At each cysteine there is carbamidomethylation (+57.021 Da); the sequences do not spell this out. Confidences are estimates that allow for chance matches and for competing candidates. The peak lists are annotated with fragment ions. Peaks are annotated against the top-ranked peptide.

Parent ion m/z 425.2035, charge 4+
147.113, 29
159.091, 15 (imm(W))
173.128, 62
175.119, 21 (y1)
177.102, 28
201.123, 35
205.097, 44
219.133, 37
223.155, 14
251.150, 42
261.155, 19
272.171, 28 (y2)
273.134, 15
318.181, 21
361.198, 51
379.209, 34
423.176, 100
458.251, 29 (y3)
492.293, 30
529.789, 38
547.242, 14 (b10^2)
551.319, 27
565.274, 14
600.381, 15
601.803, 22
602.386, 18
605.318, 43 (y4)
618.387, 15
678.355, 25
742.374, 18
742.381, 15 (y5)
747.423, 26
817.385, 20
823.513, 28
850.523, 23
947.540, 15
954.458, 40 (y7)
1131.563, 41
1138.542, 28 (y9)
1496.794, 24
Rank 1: N[Deamidated]GLHHPSPDHFWPR - very likely, 90%
PTMs: deamidation on N1
Explained intensity: 20%
From protein: Exostosin-1 (EXT1, Q16394)
Location: 44-57
Precursor neutral mass: 1696.785 Da
Residues whose order the peaks leave open: N1-H5, P6-S7, P8-D9

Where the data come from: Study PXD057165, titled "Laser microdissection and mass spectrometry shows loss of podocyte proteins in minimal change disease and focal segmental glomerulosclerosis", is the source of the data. The material is from Homo sapiens. Sample conditions: material: kidney glomeruli (laser-microdissected, FFPE biopsy); clinical group: membranous nephropathy. Digestion was done with trypsin. Which instrument? Q Exactive.